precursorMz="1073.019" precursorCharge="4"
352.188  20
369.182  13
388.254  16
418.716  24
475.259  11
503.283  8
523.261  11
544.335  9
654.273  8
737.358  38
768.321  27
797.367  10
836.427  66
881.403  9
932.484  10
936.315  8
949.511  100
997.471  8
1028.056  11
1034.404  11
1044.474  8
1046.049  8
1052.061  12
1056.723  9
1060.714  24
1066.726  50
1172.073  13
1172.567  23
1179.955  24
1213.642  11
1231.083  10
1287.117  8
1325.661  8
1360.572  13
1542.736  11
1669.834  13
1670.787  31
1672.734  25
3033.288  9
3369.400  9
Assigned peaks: b9 (949.511) | b8 (836.427) | b7 (737.358) | y31^2+ (1670.787) | y7 (768.321) | b8^2+ (418.716) | y3 (388.254) | y12 (1360.572) | b7^2+ (369.182) | b9^2+ (475.259) | b5 (523.261) | b9-NH3 (932.484) | y8 (881.403) | y5 (654.273) | y4 (503.283)
Best match: HSNALVDVLPPEADSSISLLSQSEKPDVSYNDIGGC[+47.9847]DIQK (low)

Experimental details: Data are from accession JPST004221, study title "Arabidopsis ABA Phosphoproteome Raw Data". In terms of species, the sample is from Arabidopsis thaliana. Protein digestion was performed with trypsin. Data were collected with HCD fragmentation on Q Exactive.